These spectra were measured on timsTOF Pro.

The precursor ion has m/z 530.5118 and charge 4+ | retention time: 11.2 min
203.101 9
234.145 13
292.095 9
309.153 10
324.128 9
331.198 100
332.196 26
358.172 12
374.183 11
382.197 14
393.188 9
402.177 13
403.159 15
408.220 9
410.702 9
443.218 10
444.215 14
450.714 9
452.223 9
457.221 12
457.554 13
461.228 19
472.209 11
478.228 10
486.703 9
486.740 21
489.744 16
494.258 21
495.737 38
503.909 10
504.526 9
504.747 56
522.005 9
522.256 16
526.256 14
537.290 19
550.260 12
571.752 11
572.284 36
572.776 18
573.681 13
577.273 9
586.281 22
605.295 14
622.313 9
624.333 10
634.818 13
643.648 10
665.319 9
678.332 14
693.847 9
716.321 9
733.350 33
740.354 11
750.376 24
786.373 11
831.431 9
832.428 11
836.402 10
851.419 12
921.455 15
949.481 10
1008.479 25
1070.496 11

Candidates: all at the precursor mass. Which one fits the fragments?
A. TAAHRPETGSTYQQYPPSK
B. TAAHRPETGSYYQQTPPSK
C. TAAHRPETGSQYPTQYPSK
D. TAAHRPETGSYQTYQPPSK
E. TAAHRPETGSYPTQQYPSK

Best fit: E
Count of matched b and y ions: 8 for A, 9 for B, 10 for C, 9 for D and 14 for E.

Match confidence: 0.99
Ions assigned: 331.198 = y3, 504.747 = b10++, 495.737 = b10-H2O++, 733.350 = y6-NH3, 1008.479 = b10, 750.376 = y6, 586.281 = b11++, 494.258 = y4, 537.290 = b5, 461.228 = b9++, 921.455 = b9, 382.197 = b7++, 605.295 = y5-NH3, 526.256 = parent-NH3++++, 234.145 = y2, 457.554 = b13+++ M+1, 457.221 = b13+++, 358.172 = int. TQQ, 851.419 = y7, 740.354 = b14-H2O++, 577.273 = b11-H2O++, 622.313 = y5, 452.223 = b9-H2O++